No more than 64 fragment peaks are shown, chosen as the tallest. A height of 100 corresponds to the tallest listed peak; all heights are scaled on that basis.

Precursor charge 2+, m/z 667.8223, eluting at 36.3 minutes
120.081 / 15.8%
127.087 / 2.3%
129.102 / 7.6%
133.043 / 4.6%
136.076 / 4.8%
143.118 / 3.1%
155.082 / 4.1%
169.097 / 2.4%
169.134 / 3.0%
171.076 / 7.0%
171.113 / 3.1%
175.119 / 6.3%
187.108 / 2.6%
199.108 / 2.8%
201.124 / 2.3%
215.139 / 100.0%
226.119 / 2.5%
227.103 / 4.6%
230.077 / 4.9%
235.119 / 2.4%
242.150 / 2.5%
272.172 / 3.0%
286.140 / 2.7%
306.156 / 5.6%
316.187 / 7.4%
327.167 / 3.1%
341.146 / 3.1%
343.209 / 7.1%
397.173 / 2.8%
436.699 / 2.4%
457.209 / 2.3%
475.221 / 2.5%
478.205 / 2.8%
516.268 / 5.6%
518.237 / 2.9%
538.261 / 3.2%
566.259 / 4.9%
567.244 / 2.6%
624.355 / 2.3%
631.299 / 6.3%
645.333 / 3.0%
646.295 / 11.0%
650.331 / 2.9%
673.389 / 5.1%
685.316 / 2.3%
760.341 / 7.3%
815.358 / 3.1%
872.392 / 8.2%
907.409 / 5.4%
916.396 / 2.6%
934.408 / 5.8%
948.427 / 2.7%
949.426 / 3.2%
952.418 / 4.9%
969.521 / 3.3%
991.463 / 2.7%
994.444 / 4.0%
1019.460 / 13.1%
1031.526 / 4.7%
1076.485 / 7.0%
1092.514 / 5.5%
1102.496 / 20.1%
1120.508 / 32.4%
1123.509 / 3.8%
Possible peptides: {"APHPDQPEFTPV": "99%"}
Chemical formula: C61H87N15O19 | Calculated monoisotopic mass: 1333.6303 Da | Precursor mass error: -0.2 ppm | Intensity explained: 60% | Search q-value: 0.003 | Taxon: Homo sapiens | Specificity: one end was not made by the enzyme | Order not fixed by the main ion series: A1-P2, P4-D5, P7-E8, P11-V12
Explained peaks:
120.081,imm. F
169.097,b2
171.113,internal TP-CO
199.108,internal TP
215.139,y2
226.119,internal QP
227.103,internal PE
235.119,internal PH
306.156,b3
316.187,y3
341.146,internal PDQ
436.699,b8^2+
475.221,internal PEFT
478.205,internal HPDQ
518.237,b5
567.244,internal PDQPE
646.295,b6
872.392,b8
991.463,a9
1019.460,b9
1092.514,a10
1102.496,b10-H2O
1120.508,b10

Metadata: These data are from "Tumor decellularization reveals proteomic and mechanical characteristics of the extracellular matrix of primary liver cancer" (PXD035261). The specimen is from Homo sapiens. The sample was digested using trypsin. Run on Orbitrap Fusion Lumos, fragmented with HCD.